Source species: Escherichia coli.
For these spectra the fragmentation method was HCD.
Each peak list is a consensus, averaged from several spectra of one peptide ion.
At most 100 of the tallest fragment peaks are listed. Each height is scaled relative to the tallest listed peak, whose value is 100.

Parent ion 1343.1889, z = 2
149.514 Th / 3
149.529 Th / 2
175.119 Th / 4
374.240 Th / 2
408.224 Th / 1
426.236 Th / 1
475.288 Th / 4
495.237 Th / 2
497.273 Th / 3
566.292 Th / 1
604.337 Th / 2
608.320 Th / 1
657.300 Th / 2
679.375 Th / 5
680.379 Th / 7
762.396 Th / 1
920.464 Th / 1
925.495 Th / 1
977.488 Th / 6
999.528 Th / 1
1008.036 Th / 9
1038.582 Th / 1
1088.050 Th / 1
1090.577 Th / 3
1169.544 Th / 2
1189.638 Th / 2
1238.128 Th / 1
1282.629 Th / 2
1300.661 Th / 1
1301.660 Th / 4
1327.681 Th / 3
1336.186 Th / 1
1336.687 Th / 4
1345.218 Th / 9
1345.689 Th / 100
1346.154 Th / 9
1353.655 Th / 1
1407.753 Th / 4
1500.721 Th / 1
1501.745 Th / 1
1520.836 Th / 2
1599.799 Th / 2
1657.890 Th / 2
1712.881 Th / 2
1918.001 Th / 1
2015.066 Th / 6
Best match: PLGTAAC[Carbamidomethyl]PPYHIAFVIGGTSAETNLK
Estimated probability: 0.99
Modifications: carbamidomethylation on C7
Formula: C121H189N31O36S
Order taken from the database: P1-L2, G3-A6, P9-Y10, A13-F14, G18-T19, S20-A21, N24-K26
Peak labels:
- y3+, 374.240
- y4+, 475.288
- int PPYH, 495.237
- y5+, 604.337
- int PPYHI, 608.320
- y7+, 762.396
- y9+, 920.464
- y10+, 977.488
- y19-NH3++, 999.528
- y19++, 1008.036
- y20++, 1088.050
- y11+, 1090.577
- y12+, 1189.638
- y24++, 1238.128
- y14+, 1407.753
- y15+, 1520.836
- y16+, 1657.890
- y18+, 1918.001
- y19+, 2015.066